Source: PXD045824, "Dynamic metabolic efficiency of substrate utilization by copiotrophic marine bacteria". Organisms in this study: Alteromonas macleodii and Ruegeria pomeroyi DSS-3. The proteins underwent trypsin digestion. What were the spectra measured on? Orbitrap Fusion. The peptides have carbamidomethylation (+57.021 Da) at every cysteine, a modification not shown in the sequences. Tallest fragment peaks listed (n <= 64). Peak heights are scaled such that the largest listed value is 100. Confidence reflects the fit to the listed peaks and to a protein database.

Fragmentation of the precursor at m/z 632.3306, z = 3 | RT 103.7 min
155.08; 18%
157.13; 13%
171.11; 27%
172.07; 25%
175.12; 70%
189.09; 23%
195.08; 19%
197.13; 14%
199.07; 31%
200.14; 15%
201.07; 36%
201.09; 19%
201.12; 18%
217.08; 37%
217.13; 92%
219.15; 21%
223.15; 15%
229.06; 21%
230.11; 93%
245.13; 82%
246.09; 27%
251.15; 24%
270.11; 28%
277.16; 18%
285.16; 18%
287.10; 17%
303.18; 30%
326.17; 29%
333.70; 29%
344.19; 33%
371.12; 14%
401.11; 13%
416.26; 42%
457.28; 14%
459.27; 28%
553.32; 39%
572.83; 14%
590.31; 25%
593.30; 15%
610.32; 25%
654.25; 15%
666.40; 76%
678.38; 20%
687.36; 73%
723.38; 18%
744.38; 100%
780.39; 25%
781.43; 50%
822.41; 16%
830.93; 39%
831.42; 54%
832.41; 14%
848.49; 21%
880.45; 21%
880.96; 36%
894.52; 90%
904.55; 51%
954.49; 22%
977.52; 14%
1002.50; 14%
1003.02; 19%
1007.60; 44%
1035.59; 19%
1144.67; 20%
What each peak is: y1 (175.12), y4 (459.27), y5 (590.31), y6 (687.36), y6^2 (344.19), y7 (744.38), b2 (171.11), b3 (285.16), b6 (610.32), b6-NH3 (593.30), internal PLD (326.17)
Proposed peptide: LGNPLDPETTIGPMANVR
Est. probability: 0.90
Close rivals: none found
Elemental formula: C81H135N23O27S | Monoisotopic mass: 1893.9618 Da | Precursor error: +4.3 ppm | Share of listed intensity explained: 22% | Bond coverage: 8 of 17 | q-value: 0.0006 | Protein: Aldehyde dehydrogenase, putative (SPO2608, Q5LQ87) | Residues: 293-310 | Precursor neutral mass: 1893.970 Da | Order taken from the database: L1-G2, P4-D6, P7-I11, A15-V17
Apparently also in the isolation window: MNGDTPFVTDEGNHILDLHLQR (4+, m/z 631.31): b2 (246.09), y2 (303.18), y3 (416.26), y4 (553.32), y5 (666.40), y6 (781.43), y7 (894.52), y8 (1007.60)